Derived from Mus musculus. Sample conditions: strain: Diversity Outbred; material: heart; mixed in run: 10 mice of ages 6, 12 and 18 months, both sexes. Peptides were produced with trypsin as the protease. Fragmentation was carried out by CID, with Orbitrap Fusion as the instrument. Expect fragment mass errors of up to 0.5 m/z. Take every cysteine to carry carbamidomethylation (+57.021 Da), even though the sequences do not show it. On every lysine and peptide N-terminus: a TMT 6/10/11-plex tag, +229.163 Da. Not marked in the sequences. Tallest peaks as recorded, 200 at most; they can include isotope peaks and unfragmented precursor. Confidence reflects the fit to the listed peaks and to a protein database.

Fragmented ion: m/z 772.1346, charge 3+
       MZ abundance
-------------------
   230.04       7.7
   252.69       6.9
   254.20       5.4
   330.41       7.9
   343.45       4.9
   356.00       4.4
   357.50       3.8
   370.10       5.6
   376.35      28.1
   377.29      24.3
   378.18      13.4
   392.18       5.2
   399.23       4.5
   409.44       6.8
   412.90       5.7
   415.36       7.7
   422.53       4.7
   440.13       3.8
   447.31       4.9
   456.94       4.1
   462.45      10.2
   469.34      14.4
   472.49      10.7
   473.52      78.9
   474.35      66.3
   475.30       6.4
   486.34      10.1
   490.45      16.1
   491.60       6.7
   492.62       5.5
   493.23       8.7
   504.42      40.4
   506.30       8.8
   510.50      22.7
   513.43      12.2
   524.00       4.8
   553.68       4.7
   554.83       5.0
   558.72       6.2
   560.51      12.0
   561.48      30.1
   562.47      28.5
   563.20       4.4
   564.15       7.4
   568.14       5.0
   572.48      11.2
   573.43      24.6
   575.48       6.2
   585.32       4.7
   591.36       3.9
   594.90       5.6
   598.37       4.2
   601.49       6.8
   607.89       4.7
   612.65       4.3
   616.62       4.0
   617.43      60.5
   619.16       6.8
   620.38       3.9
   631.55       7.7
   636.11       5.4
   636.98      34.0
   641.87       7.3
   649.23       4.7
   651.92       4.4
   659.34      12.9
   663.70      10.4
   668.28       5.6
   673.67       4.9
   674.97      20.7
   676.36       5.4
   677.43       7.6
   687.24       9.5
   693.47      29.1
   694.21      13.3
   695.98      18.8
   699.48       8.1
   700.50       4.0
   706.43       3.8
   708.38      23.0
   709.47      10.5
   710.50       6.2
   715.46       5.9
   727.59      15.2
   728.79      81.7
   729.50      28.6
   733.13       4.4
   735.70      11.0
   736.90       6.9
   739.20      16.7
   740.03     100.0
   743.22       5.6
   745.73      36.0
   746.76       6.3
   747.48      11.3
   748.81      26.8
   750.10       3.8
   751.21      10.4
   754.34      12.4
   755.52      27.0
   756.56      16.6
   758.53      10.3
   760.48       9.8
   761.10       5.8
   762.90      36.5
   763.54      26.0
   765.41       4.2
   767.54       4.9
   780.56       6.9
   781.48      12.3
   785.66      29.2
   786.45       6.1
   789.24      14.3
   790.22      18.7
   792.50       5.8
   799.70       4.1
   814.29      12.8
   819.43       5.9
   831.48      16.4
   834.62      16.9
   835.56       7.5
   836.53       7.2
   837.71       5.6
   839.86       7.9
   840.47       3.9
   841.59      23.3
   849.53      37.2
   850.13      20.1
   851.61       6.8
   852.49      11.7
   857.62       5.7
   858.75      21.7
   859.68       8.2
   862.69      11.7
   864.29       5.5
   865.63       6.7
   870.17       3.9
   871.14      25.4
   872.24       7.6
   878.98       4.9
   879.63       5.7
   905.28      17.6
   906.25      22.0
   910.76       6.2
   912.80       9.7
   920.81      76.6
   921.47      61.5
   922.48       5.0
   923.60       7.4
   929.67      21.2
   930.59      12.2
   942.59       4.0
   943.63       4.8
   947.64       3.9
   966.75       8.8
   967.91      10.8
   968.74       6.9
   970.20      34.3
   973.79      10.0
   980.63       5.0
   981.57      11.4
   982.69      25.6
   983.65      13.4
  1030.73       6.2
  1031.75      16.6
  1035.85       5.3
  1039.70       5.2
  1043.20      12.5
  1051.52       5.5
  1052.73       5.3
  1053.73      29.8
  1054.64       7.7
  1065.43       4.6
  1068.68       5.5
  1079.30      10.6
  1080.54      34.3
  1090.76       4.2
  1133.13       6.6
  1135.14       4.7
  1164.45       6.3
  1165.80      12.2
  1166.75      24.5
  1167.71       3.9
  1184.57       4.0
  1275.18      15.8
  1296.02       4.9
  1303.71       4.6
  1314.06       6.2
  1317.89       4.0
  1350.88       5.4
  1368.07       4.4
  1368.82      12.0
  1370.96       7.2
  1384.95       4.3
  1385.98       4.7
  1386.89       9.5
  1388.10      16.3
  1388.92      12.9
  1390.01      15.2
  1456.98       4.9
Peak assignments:
376.35 y1
504.42 y2
617.43 y3
745.73 y4
858.75 y5
929.67 y6
1370.96 y10
636.98 b7(2+)
1385.98 b8
693.47 b8(2+)
1456.98 b9
728.79 b9(2+)
785.66 b10(2+)
849.53 b11(2+)
906.25 b12(2+)
970.20 b13(2+)
486.34 y2-H2O
727.59 y4-H2O
746.76 y4 isotope
859.68 y5 isotope
930.59 y6 isotope
Peptide candidates:
1. KIEDEQALALQLQK (0.99)
Mods: only the fixed ones; Formula: C95[13C]12H183N22[15N]3O30; Precursor mass error: -2.4 ppm; Matched intensity: 21%; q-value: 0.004; Protein's organism: Mus musculus; Measured neutral mass: 2313.382 Da; Residues the ladder does not order: K1-D4, E5-A7